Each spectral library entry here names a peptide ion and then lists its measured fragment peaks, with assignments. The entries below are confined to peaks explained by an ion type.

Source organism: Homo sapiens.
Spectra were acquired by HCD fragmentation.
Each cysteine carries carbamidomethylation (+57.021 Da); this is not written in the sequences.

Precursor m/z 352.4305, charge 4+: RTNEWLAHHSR
110.072 ... 0.491 H immonium; 112.087 ... 0.059 R-NH3 immonium;
159.091 ... 0.708 W immonium; 175.119 ... 0.124 y1+;
200.108 ... 0.113 y3++; 209.104 ... 0.123 internal AH;
244.137 ... 0.053 y2-H2O+; 258.156 ... 0.064 b2+;
262.150 ... 0.132 y2+; 268.637 ... 0.806 y4++;
304.156 ... 0.577 y5++; 344.203 ... 0.137 a3+;
360.698 ... 0.661 y6++; 372.198 ... 0.626 b3+;
399.210 ... 1.000 y3+; 445.226 ... 0.098 y7-NH3++;
453.741 ... 0.085 y7++; 473.249 ... 0.307 a4+;
484.210 ... 0.068 b4-NH3+; 501.242 ... 0.643 b4+;
536.267 ... 0.326 y4+; 607.308 ... 0.249 y5+;
608.291 ... 0.093 b10-NH3++; 720.381 ... 0.085 y6+
How sure: 99%

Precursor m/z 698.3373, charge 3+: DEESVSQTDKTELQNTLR
175.119 ... 0.088 y1+; 217.081 ... 0.645 a2+;
245.076 ... 0.651 b2+; 374.116 ... 0.136 b3+;
443.140 ... 0.326 b4-H2O+; 461.148 ... 0.232 b4+;
503.294 ... 0.092 y4+; 542.209 ... 0.074 b5-H2O+;
631.348 ... 0.236 y5+; 659.848 ... 0.083 y11++;
744.436 ... 0.297 y6+; 758.384 ... 0.083 y13-H2O++;
767.399 ... 1.000 y13++; 816.932 ... 0.349 y14++;
851.442 ... 0.114 y15-H2O++; 860.442 ... 0.713 y15++;
873.479 ... 0.238 y7+; 915.961 ... 0.300 y16-H2O++;
924.965 ... 0.798 y16++; 974.525 ... 0.259 y8+;
1102.608 ... 0.070 y9+; 1318.680 ... 0.108 y11+
How sure: 99%

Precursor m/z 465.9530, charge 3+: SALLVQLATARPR
101.071 ... 0.036 Q immonium; 131.082 ... 0.309 a2+;
157.133 ... 0.034 internal AL-CO; 159.076 ... 0.250 b2+;
175.120 ... 0.052 y1+; 185.129 ... 0.026 internal AL;
185.165 ... 0.072 internal LV-CO; 199.181 ... 0.132 internal LL-CO;
213.160 ... 0.032 internal LV; 227.175 ... 0.091 internal LL;
228.134 ... 0.061 internal VQ; 244.165 ... 0.140 a3+;
272.160 ... 0.257 b3+; 336.200 ... 0.023 y6++;
341.219 ... 0.026 internal LVQ; 385.244 ... 0.043 b4+;
392.743 ... 0.075 y7++; 448.264 ... 0.083 y8-NH3++;
456.772 ... 0.336 y8++; 506.307 ... 1.000 y9++;
562.849 ... 0.857 b11++; 619.391 ... 0.563 y11++;
654.367 ... 0.053 y6-NH3+; 654.908 ... 0.049 y12++;
671.395 ... 0.041 y6+; 767.453 ... 0.032 y7-NH3+;
784.481 ... 0.037 y7+
How sure: 99%

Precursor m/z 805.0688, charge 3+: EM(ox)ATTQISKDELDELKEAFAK
120.082 ... 0.039 F immonium; 129.103 ... 0.107 y1-H2O+;
130.087 ... 0.036 y1-NH3+; 147.114 ... 0.080 y1+;
213.088 ... 0.027 b2-CH4SO+; 218.151 ... 0.028 y2+;
259.076 ... 0.077 b2-H2O+; 277.087 ... 0.069 b2+;
330.113 ... 0.036 b3-H2O+; 348.122 ... 0.034 b3+;
365.219 ... 0.013 y3+; 403.744 ... 0.012 y7++;
431.162 ... 0.028 b4-H2O+; 436.257 ... 0.045 y4+;
449.170 ... 0.015 b4+; 459.260 ... 0.014 y8-H2O++;
525.779 ... 0.031 y9++; 565.299 ... 0.041 y5+;
582.320 ... 0.034 y10++; 625.792 ... 0.012 b11++;
646.844 ... 0.029 y11++; 693.397 ... 0.049 y6+;
704.349 ... 0.014 y12++; 783.736 ... 0.301 p-CH4SO+++;
799.067 ... 1.000 p-H2O+++; 811.923 ... 0.058 y14++;
812.420 ... 0.073 y14++ 13C; 868.464 ... 0.045 y15++;
923.980 ... 0.033 y16-NH3++; 932.494 ... 0.044 y16++;
980.468 ... 0.012 b17-H2O++; 983.016 ... 0.070 y17++;
983.521 ... 0.099 y17++ 13C; 989.478 ... 0.014 b17++;
1025.024 ... 0.014 y18-NH3++; 1033.541 ... 0.051 y18++;
1069.061 ... 0.168 y19++; 1134.036 ... 0.017 b20++;
1134.545 ... 0.038 b20++ 13C
How sure: 99%

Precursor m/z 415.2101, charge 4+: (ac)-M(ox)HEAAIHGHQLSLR
110.071 ... 1.000 H immonium; 158.092 ... 0.039 y1-NH3+;
167.092 ... 0.113 internal HG-CO; 173.128 ... 0.092 internal LS-CO;
175.119 ... 0.383 y1+; 190.053 ... 0.216 b1+;
195.088 ... 0.300 internal HG; 201.123 ... 0.034 internal LS;
239.113 ... 0.040 internal HE-CO; 249.098 ... 0.053 internal HE-H2O;
263.112 ... 0.047 b2-CH4SO+; 267.108 ... 0.125 internal HE;
288.203 ... 0.164 y2+; 299.686 ... 0.308 y5-H2O++;
316.509 ... 0.128 y8+++; 320.133 ... 0.046 internal HEA-H2O;
327.111 ... 0.042 b2+; 338.143 ... 0.047 internal HEA;
367.950 ... 0.044 y13++++; 368.200 ... 0.049 y13++++ 13C;
375.234 ... 0.879 y3+; 377.221 ... 0.107 y6++;
390.841 ... 0.045 b10+++; 392.156 ... 0.086 b3-CH4SO+;
397.219 ... 0.143 y7-NH3++; 399.210 ... 0.206 p-CH4SO++++;
399.463 ... 0.167 p-CH4SO++++ 13C; 405.733 ... 0.190 y7++;
409.182 ... 0.135 internal HEAA; 456.154 ... 0.167 b3+;
463.189 ... 0.175 b4-CH4SO+; 465.751 ... 0.160 y8-NH3++;
474.260 ... 0.497 y8++; 488.320 ... 0.376 y4+;
490.266 ... 0.285 y13+++; 521.728 ... 0.115 b9++;
527.188 ... 0.231 b4+; 534.226 ... 0.217 b5-CH4SO+;
585.758 ... 0.051 b10++; 598.228 ... 0.319 b5+;
599.350 ... 0.164 y5-NH3+; 616.376 ... 0.234 y5+;
711.310 ... 0.038 b6+; 753.435 ... 0.154 y6+;
793.435 ... 0.040 y7-NH3+; 810.455 ... 0.271 y7+
How sure: 99%